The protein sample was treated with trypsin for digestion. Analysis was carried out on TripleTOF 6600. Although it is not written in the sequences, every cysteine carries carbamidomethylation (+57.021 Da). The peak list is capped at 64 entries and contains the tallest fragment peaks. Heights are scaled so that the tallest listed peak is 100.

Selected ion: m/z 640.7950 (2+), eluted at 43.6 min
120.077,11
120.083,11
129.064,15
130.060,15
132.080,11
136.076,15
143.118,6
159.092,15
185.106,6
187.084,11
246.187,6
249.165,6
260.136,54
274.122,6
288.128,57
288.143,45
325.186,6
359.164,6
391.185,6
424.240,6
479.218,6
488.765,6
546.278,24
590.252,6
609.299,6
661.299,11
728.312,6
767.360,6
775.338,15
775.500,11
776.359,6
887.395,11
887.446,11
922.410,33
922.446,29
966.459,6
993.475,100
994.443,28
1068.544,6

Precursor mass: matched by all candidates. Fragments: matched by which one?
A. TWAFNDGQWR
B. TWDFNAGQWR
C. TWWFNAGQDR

A, peptide TWAFNDGQWR. Matched ions (b and y): 8 for A, 4 for B and 4 for C.

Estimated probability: 0.99
Explained peaks: 120.083 imm F, 159.092 imm W, 260.136 a2, 288.128 b2, 359.164 b3, 546.278 y4, 590.252 y9 2+, 661.299 y5, 775.338 y6, 922.410 y7, 993.475 y8